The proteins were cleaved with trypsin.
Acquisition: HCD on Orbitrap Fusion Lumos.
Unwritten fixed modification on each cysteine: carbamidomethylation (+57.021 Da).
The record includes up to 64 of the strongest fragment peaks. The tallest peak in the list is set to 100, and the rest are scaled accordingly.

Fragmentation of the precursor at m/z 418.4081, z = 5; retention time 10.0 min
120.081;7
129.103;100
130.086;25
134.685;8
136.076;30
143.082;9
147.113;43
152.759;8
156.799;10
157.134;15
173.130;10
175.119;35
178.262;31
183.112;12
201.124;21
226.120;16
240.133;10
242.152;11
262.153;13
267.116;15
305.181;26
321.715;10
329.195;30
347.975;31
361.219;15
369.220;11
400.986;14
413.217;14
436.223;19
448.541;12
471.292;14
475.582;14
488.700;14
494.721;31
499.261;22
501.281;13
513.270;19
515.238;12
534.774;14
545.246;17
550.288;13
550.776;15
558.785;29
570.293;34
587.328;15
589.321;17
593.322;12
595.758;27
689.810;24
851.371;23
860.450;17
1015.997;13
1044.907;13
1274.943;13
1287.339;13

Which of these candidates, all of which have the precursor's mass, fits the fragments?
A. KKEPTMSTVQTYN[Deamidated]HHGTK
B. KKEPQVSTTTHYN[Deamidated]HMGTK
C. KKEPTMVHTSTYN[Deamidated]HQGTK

Option B.

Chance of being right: 95%
Identified fragments: 147.113 y1, 305.181 y3, 436.223 y4, 851.371 y7, 494.721 y8^2, 545.246 y9^2, 595.758 y10^2, 689.810 y12^2, 129.103 b2^2, 242.152 b4^2, 413.217 b11^3, 130.086 y1-NH3, 369.220 b3-NH3, 513.270 int PQVST, 136.076 immonium Y